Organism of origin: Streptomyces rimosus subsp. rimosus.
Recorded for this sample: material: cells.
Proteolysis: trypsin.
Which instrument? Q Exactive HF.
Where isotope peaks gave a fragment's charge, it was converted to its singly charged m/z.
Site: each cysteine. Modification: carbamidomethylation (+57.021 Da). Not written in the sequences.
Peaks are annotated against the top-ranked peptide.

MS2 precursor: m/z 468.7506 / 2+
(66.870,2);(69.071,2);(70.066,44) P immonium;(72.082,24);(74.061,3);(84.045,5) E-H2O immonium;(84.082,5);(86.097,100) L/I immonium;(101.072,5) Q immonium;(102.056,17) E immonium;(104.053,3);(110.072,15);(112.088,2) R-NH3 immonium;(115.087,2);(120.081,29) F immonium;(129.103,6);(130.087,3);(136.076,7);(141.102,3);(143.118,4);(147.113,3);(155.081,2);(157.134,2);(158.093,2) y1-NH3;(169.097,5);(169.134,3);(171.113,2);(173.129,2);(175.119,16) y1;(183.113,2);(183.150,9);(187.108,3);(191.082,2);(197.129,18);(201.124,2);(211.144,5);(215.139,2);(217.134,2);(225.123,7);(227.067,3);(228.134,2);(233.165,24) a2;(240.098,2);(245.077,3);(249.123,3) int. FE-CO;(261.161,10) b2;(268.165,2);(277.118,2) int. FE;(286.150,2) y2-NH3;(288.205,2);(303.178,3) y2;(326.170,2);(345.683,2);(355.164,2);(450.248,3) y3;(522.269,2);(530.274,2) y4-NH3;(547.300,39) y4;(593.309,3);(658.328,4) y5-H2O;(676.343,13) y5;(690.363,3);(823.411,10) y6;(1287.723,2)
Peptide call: IFEPFQR (confident)
Modifications: none
Formula: C45H65N11O11
Theoretical neutral mass: 935.4865 Da
Precursor error: +0.2 ppm
Matched intensity: 65%
Organism: Streptomyces rimosus
Precursor neutral mass: 935.487 Da
Order taken from the database: none